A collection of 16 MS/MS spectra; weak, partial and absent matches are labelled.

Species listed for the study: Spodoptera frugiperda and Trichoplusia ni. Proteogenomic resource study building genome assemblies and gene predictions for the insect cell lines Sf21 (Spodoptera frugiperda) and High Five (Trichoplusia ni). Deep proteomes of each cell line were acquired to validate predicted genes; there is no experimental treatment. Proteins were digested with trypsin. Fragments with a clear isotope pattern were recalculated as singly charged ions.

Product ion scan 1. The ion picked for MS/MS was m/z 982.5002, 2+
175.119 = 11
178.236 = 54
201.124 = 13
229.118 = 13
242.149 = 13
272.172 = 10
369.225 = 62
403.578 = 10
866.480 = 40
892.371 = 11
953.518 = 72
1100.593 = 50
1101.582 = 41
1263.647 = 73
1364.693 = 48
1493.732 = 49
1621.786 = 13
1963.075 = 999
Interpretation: EVIQETYFSGALQQPPR with an M+1 precursor (near certain, 99%)
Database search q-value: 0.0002
Interpreted peaks: {"175.12": "y1", "272.17": "y2", "369.23": "y3", "866.48": "y8", "953.52": "y9", "1100.59": "y10", "1263.65": "y11", "1364.69": "y12", "1493.73": "y13", "1621.79": "y14", "229.12": "b2", "201.12": "a2", "242.15": "GAL internal"}

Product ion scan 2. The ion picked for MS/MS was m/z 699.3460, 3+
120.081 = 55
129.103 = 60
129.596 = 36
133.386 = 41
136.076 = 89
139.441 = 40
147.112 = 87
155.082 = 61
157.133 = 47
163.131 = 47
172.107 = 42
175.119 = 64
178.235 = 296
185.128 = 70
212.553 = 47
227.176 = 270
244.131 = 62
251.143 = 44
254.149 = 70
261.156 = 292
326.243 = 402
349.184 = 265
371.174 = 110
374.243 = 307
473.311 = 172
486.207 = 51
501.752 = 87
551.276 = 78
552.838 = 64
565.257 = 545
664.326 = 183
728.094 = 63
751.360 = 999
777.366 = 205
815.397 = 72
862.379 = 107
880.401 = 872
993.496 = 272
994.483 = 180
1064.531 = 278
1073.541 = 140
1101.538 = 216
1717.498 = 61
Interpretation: C[Carbamidomethyl]PIDKYPGVALESVTDSSR with an M+2 precursor (near certain, 99%)
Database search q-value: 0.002
Interpreted peaks: {"175.12": "y1", "349.18": "y3", "565.26": "y5", "664.33": "y6", "751.36": "y7", "880.40": "y8", "993.50": "y9", "1064.53": "y10", "371.17": "b3", "486.21": "b4", "777.37": "b6", "1101.54": "b10", "551.28": "b10^2+", "862.38": "y8-18", "1073.54": "a10", "155.08": "PG internal", "157.13": "AL-28 internal", "185.13": "AL internal", "244.13": "DK internal", "254.15": "PGV internal", "136.08": "Y immonium"}

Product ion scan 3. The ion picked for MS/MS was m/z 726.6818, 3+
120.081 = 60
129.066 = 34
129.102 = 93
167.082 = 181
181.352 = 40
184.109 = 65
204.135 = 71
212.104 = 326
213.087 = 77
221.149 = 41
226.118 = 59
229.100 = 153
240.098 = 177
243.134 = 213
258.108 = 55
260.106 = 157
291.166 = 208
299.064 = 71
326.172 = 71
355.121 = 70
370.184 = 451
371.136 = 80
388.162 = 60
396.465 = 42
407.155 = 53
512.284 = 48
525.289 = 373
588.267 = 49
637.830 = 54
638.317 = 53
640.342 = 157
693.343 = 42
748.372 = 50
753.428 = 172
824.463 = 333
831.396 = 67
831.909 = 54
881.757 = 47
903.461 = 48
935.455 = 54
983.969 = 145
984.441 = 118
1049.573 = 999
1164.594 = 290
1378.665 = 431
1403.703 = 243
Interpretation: C[Carbamidomethyl]ILEQMQQ[Ammonia-loss]DPQALQDHLK (toss-up, 45%); or C[Carbamidomethyl]ILEQ[Ammonia-loss]MQQDPQALQDHLK (long shot, 15%); or C[Carbamidomethyl]ILEQMQ[Ammonia-loss]QDPQALQDHLK (long shot, 10%)
Localization is not certain.
Interpreted peaks for the first candidate: {"512.28": "y4", "640.34": "y5", "753.43": "y6", "824.46": "y7", "1049.57": "y9", "525.29": "y9^2+", "1164.59": "y10", "638.32": "y11^2+", "1403.70": "y12", "831.91": "y14^2+", "129.10": "y1-18", "693.34": "y12-18^2+", "212.10": "QQ[Ammonia-loss]-28 internal", "213.09": "DP internal", "226.12": "PQ internal", "240.10": "QQ[Ammonia-loss] internal", "243.13": "LE internal", "258.11": "EQ internal", "260.11": "QM internal", "371.14": "MQQ[Ammonia-loss] internal", "388.16": "QMQ internal"}

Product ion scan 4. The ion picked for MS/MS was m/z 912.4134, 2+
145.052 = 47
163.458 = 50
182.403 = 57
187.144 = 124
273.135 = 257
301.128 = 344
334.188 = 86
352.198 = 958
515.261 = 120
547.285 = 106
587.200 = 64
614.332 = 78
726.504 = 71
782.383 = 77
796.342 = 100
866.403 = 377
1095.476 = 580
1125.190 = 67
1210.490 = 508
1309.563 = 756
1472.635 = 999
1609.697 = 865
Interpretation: TIHYVDGGDFGN[Deamidated]REDK (very likely, 90%)
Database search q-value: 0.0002
Interpreted peaks: {"547.29": "y4", "866.40": "y7", "1095.48": "y10", "1210.49": "y11", "1309.56": "y12", "1472.64": "y13", "1609.70": "y14", "352.20": "b3", "515.26": "b4", "614.33": "b5", "796.34": "y14-18^2+", "334.19": "b3-18", "187.14": "a2", "273.14": "HY-28 internal", "301.13": "HY internal"}

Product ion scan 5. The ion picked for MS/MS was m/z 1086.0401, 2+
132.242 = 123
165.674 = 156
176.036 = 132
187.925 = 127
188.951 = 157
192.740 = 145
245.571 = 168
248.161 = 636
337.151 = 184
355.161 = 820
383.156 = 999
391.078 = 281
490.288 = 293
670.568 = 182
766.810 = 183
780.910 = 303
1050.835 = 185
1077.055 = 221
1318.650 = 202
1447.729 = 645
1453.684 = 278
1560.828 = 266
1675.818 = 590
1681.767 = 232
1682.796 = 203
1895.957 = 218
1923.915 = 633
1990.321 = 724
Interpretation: EN[Ammonia-loss]GVLDIEETVRDVELETK (long shot, 35%)
Interpreted peaks: {"248.16": "y2", "490.29": "y4", "1447.73": "y12", "780.91": "y13^2+", "383.16": "b4", "1453.68": "b13", "1923.92": "b17", "355.16": "a4"}

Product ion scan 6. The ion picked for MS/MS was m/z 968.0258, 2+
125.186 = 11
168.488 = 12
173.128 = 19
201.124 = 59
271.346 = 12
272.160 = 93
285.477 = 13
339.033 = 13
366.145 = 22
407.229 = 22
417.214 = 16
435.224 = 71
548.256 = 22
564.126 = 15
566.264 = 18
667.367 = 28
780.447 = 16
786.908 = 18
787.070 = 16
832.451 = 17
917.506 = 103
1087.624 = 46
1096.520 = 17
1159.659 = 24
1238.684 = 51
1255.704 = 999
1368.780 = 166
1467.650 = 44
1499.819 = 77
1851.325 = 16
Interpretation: TVAYMLPAAVHIVHQQR with an M+1 precursor (near certain, 99%)
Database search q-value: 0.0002
Interpreted peaks: {"667.37": "y5", "780.45": "y6", "917.51": "y7", "1255.70": "y11", "1368.78": "y12", "1499.82": "y13", "201.12": "b2", "272.16": "b3", "435.22": "b4", "566.26": "b5", "1238.68": "y11-17", "417.21": "b4-18", "548.26": "b5-18", "173.13": "a2", "407.23": "a4", "366.15": "AYM internal"}

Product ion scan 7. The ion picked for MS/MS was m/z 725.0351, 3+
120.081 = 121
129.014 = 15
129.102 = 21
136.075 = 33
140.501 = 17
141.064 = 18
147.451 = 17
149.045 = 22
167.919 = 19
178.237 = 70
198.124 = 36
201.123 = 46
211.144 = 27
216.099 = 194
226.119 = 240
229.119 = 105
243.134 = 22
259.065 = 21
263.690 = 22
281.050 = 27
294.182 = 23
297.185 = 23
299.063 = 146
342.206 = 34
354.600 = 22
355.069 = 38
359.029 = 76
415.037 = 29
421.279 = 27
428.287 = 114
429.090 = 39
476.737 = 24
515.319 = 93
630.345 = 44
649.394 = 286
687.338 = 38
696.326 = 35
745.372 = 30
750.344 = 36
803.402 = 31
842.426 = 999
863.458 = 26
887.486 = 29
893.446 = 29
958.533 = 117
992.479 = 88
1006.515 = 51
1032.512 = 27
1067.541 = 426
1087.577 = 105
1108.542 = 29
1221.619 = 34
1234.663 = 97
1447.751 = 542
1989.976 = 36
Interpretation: VELGMGYLELPQPDDSPLAK with an M+1 precursor (near certain, 99%)
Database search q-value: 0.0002
Interpreted peaks: {"428.29": "y4", "515.32": "y5", "630.35": "y6", "745.37": "y7", "842.43": "y8", "1067.54": "y10", "229.12": "b2", "342.21": "b3", "750.34": "b7", "992.48": "b9", "129.10": "y1-18", "476.74": "y9-18^2+", "201.12": "a2", "198.12": "PQ-28 internal", "211.14": "LP internal", "226.12": "PQ internal", "243.13": "EL internal", "136.08": "Y immonium"}

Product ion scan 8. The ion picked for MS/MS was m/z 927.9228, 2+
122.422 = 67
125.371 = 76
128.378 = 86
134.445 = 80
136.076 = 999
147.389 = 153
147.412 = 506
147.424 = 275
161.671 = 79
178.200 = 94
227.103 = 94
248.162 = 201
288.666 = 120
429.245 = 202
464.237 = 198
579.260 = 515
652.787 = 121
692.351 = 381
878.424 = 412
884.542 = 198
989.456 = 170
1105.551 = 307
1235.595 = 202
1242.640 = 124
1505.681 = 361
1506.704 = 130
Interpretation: DAYN[Deamidated]GVEVQWLDTDTK (very likely, 90%)
Interpreted peaks: {"248.16": "y2", "464.24": "y4", "579.26": "y5", "692.35": "y6", "878.42": "y7", "1105.55": "y9", "989.46": "y8-17", "136.08": "Y immonium"}

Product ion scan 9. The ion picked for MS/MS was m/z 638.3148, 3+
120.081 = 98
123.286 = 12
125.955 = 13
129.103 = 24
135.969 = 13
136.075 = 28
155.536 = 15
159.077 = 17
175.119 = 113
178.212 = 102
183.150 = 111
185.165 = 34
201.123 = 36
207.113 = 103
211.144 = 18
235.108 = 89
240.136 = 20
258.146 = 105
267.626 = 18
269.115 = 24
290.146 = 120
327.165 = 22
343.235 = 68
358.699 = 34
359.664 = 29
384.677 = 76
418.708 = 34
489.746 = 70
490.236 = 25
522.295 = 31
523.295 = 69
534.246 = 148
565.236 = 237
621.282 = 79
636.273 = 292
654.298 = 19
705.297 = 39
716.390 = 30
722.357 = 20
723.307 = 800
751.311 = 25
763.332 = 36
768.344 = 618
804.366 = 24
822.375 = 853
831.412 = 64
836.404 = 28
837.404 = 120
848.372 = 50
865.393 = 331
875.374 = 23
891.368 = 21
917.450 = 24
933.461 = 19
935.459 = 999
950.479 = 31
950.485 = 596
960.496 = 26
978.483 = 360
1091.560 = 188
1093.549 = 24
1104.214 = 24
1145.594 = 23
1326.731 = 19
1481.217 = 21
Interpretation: FSPNHANPIIVSAGW[Dioxidation]DR (very likely, 90%)
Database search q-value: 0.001
Interpreted peaks: {"175.12": "y1", "290.15": "y2", "565.24": "y4", "636.27": "y5", "723.31": "y6", "822.38": "y7", "935.46": "y8", "1145.59": "y10", "235.11": "b2", "654.30": "b6", "768.34": "b7", "384.68": "b7^2+", "865.39": "b8", "978.48": "b9", "489.75": "b9^2+", "1091.56": "b10", "705.30": "y6-18", "804.37": "y7-18", "917.45": "y8-18", "831.41": "y15-17^2+", "751.31": "b7-17", "848.37": "b8-17", "207.11": "a2", "837.40": "a8", "950.49": "a9", "159.08": "SA internal", "183.15": "PI-28 internal", "211.14": "PI internal", "240.14": "VSA-18 internal", "258.15": "VSA internal", "120.08": "F immonium"}

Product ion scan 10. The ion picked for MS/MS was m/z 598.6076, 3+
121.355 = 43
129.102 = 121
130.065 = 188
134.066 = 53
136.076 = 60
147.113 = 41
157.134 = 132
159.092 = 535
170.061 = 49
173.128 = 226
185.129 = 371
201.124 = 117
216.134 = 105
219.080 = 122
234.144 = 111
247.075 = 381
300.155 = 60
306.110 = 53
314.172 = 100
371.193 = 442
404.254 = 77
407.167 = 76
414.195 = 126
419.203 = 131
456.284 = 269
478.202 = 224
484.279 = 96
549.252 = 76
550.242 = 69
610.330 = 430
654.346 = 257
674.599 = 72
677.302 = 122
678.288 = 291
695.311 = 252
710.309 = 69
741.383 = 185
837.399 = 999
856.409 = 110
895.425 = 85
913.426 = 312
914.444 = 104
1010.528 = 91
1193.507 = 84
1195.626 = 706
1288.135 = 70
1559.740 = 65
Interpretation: QGTHAAEWGN[Deamidated]SSYAVSK (very likely, 90%)
Interpreted peaks: {"147.11": "y1", "234.14": "y2", "404.25": "y4", "654.35": "y6", "741.38": "y7", "371.19": "y7^2+", "856.41": "y8", "913.43": "y9", "695.31": "b7", "129.10": "y1-18", "216.13": "y2-18", "895.43": "y9-18", "407.17": "b4-17", "478.20": "b5-17", "677.30": "b7-18", "678.29": "b7-17", "136.08": "Y immonium", "159.09": "W immonium"}

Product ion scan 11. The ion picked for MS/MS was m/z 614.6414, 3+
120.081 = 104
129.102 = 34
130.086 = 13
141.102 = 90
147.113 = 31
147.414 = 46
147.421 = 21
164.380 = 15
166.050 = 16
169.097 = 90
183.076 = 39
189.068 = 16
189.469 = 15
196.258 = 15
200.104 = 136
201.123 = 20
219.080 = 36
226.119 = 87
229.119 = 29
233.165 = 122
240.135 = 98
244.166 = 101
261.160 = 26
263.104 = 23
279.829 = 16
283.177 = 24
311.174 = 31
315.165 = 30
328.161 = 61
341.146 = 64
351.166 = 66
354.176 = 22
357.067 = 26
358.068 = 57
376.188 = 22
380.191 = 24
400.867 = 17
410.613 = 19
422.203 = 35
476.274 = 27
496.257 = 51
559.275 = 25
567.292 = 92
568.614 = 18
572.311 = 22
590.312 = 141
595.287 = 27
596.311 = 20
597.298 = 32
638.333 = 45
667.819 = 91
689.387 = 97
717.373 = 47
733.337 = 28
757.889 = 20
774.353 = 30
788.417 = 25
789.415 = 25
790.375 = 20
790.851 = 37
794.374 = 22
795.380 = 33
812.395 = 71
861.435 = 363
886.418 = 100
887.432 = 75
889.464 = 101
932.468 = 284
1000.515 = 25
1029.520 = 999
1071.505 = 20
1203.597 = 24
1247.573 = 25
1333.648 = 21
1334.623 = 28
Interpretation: AQQPAAASSPAGDVNSLEK with an M+1 precursor (near certain, 99%)
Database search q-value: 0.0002
Interpreted peaks: {"147.11": "y1", "476.27": "y4", "590.31": "y5", "689.39": "y6", "861.44": "y8", "932.47": "y9", "1029.52": "y10", "1203.60": "y12", "200.10": "b2", "328.16": "b3", "496.26": "b5", "567.29": "b6", "638.33": "b7", "812.40": "b9", "129.10": "y1-18", "130.09": "y1-17", "572.31": "y5-18", "183.08": "b2-17", "794.37": "b9-18", "141.10": "PA-28 internal", "169.10": "PA internal", "201.12": "SL internal", "226.12": "QP internal", "240.14": "PAA internal", "311.17": "PAAA internal", "315.17": "NSL internal", "341.15": "PAGD internal", "354.18": "QQP internal", "795.38": "b9-18 M+1"}

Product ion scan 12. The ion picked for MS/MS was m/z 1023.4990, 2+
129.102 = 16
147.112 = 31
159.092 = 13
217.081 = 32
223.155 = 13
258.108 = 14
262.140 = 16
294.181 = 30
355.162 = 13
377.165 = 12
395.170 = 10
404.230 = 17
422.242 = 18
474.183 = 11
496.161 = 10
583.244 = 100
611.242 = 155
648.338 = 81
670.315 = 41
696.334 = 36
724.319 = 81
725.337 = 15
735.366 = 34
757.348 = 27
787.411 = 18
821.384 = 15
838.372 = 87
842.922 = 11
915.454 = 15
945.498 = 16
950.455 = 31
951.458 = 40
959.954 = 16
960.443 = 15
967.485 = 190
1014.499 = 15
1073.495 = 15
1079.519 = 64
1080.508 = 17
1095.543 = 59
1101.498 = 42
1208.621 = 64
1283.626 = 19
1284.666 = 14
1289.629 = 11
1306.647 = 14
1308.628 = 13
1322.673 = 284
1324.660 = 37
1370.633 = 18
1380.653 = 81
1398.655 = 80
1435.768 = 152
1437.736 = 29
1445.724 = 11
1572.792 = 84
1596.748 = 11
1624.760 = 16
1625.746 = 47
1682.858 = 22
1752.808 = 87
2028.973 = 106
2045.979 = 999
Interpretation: SEEQHINLQPLSPEQFK + a sodium ion in place of a proton (+21.982 Da) (site open) (very likely, 90%)
Interpreted peaks: {"147.11": "y1", "294.18": "y2", "422.24": "y3", "670.32": "y5", "757.35": "y6", "967.49": "y8", "1095.54": "y9", "1208.62": "y10", "1322.67": "y11", "1435.77": "y12", "1572.79": "y13", "915.45": "y15^2+", "217.08": "b2", "474.18": "b4", "611.24": "b5", "724.32": "b6", "838.37": "b7", "951.46": "b8", "1079.52": "b9", "1289.63": "b11", "1624.76": "b14", "1752.81": "b15", "950.46": "b16^2+", "129.10": "y1-18", "404.23": "y3-18", "1682.86": "y14-18", "583.24": "a5", "696.33": "a6", "1014.50": "p-18^2+", "2045.98": "p", "258.11": "EQ internal", "395.17": "EQH internal"}

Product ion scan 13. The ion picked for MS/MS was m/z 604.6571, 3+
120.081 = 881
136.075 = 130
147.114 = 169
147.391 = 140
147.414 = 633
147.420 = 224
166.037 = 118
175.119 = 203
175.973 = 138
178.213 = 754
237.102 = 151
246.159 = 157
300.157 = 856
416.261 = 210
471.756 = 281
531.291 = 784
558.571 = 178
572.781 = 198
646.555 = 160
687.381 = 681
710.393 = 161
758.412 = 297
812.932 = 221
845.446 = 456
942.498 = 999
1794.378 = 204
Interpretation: ADLVLLDEPSAGVDVAAR with an M+1 precursor (near certain, 99%)
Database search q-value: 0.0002
Interpreted peaks: {"175.12": "y1", "246.16": "y2", "416.26": "y4", "531.29": "y5", "687.38": "y7", "758.41": "y8", "845.45": "y9", "942.50": "y10", "471.76": "y10^2+", "300.16": "b3"}

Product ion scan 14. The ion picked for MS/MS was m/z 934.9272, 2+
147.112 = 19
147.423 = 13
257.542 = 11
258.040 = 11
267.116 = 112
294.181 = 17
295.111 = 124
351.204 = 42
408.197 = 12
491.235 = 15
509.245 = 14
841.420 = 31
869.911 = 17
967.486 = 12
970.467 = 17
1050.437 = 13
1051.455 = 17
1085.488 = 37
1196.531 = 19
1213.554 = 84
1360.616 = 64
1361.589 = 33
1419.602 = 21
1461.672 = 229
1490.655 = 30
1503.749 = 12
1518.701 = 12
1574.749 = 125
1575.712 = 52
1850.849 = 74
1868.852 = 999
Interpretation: MYITFQDEPTGNVGFK with a sodium ion in place of a proton (+21.982 Da) (unlocalised) (very likely, 90%)
Interpreted peaks: {"147.11": "y1", "294.18": "y2", "351.20": "y3", "970.47": "y9", "1085.49": "y10", "1213.55": "y11", "1360.62": "y12", "1461.67": "y13", "1574.75": "y14", "295.11": "b2", "408.20": "b3", "509.25": "b4", "1050.44": "b8", "1419.60": "b12", "1196.53": "y11-17", "491.24": "b4-18", "267.12": "a2", "1868.85": "p"}

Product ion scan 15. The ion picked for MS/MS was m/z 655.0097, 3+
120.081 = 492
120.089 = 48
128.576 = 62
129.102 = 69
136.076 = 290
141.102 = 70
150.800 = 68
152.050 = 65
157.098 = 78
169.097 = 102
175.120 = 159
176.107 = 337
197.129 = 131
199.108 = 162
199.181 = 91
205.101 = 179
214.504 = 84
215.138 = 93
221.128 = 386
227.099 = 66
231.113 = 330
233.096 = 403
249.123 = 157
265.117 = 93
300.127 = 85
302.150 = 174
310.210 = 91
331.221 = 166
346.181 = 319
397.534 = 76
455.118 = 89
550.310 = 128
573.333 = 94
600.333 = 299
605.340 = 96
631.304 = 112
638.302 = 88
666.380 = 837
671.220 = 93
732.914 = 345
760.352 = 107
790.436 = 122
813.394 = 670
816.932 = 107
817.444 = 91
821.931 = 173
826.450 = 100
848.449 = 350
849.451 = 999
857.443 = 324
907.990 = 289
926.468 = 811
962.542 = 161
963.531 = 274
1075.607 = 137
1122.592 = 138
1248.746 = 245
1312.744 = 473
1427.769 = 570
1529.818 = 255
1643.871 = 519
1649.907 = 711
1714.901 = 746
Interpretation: FTANTDLTPLM[Oxidation]VVPDRR with an M+1 precursor (very likely, 85%); or FTANTDLTP[Oxidation]LMVVPDRR with an M+1 precursor (long shot, 5%); or FTANTDLTPLMVVP[Oxidation]DRR with an M+1 precursor (long shot, 5%)
Localization is not certain.
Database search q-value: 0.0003
Interpreted peaks for the first candidate: {"175.12": "y1", "331.22": "y2", "600.33": "y10^2+", "1312.74": "y11", "1427.77": "y12", "821.93": "y14^2+", "857.44": "y15^2+", "907.99": "y16^2+", "249.12": "b2", "1248.75": "y11-64", "1649.91": "y15-64", "848.45": "y15-18^2+", "231.11": "b2-18", "302.15": "b3-18", "221.13": "a2", "346.18": "M[Oxidation]VV internal", "120.08": "F immonium"}

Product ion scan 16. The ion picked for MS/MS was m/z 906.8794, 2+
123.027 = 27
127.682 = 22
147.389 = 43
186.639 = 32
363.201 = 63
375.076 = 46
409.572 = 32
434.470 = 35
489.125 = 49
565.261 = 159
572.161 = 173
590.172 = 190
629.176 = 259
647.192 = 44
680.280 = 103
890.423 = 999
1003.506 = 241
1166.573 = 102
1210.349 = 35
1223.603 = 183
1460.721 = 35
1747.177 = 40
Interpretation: C[Pyro-carbamidomethyl]AC[Carbamidomethyl]NTGYLPIDSDTSR (likely, 75%)
Interpreted peaks: {"363.20": "y3", "565.26": "y5", "680.28": "y6", "890.42": "y8", "1003.51": "y9", "1166.57": "y10", "1223.60": "y11", "375.08": "b3", "489.13": "b4", "590.17": "b5", "647.19": "b6", "572.16": "b5-18", "629.18": "b6-18"}